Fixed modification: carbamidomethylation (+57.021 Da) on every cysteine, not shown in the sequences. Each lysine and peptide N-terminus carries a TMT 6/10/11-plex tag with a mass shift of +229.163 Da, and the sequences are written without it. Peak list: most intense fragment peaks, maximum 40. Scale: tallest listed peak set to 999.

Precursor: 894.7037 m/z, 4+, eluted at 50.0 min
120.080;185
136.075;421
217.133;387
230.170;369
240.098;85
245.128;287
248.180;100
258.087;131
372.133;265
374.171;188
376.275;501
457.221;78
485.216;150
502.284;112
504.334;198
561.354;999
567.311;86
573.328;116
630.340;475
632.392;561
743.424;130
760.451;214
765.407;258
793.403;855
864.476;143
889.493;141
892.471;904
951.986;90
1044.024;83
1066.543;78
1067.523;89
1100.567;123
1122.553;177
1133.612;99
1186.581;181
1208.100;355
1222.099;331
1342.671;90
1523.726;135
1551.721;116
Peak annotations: y1 (376.28) | y2 (504.33) | y3 (561.35) | y4 (632.39) | y5 (760.45) | y6 (889.49) | y8 (1133.61) | y8++ (567.31) | y18++ (1044.02) | y19++ (1100.57) | y23++ (1342.67) | b3 (502.28) | b5 (630.34) | b6 (793.40) | b7 (892.47) | b16++ (951.99) | b19++ (1122.55) | b21++ (1186.58) | b22++ (1222.10) | y5-NH3 (743.42) | a6 (765.41) | a7 (864.48) | int. PF-CO (217.13) | int. PF (245.13) | int. PCN (372.13) | int. PFE (374.17) | int. PCNI (485.22) | imm F (120.08) | imm Y (136.08) | whole tag (230.17)
Assignment: SGQAGYVPCNILGEARPEDAGAPFEQAGQK
Estimated probability: 99%
PTMs: only the fixed ones
Chemical formula: C149[13C]8H245N41[15N]2O50S
Explained intensity: 88%
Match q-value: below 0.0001
Protein: Epidermal growth factor receptor kinase substrate 8-like protein 2 (EPS8L2, Q9H6S3)
Location: 535-564
Organism: Homo sapiens
Order not fixed by the main ion series: S1-Q3, A4-G5, P8-I11, G13-R16, P17-D19, A20-G21, P23-F24

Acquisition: The origin of the sample is Homo sapiens. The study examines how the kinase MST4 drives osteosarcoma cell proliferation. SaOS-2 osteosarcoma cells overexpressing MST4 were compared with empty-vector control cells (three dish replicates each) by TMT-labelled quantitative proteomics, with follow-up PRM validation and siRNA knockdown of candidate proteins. Peptides were generated by digestion with trypsin. Fragmentation was carried out by HCD, with Orbitrap Fusion as the instrument.